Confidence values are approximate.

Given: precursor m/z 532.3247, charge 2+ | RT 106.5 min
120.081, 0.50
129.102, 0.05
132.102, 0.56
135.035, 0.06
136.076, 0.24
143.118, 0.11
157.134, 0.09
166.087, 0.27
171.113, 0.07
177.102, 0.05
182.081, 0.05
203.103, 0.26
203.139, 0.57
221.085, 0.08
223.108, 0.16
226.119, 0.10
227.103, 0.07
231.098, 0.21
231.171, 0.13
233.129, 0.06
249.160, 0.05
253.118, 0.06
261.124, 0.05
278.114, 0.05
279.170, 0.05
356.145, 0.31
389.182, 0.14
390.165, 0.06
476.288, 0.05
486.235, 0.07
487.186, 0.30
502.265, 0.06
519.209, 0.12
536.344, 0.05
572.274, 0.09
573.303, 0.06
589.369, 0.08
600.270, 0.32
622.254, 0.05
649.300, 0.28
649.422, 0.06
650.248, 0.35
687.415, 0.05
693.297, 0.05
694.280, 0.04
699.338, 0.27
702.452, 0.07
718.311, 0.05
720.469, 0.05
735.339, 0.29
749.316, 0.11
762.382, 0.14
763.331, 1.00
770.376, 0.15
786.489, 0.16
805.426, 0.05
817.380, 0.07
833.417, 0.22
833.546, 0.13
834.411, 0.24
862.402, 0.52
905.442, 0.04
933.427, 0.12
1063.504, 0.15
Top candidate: TELALKYLL - 0.99
Elemental formula: C51H86N10O14
Protein match: von Willebrand factor A domain-containing protein 2 (VWA2, Q5GFL6)
Precursor neutral mass: 1062.635 Da
Interpreted peaks: 132.102 y1; 203.103 a2; 136.076 immonium Y; 231.098 b2; 833.546 y7; 649.422 y5; 536.344 y4; 720.469 y6
Looks chimeric with: YPEEMIVAL [z=2] - 203.139 y2; 261.124 b2; 390.165 b3; 519.209 b4; 650.248 b5; 763.331 b6; 862.402 b7

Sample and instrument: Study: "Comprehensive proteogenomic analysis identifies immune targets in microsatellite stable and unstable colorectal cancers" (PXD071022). Source species: Homo sapiens. Sample details: material: primary tumor tissue (large intestine); clinical group: colorectal adenocarcinoma; extract: HLA class I peptides (W6/32 immunoprecipitation). No protease digestion was performed before the peptides were measured. The measurements were made on Orbitrap Ascend.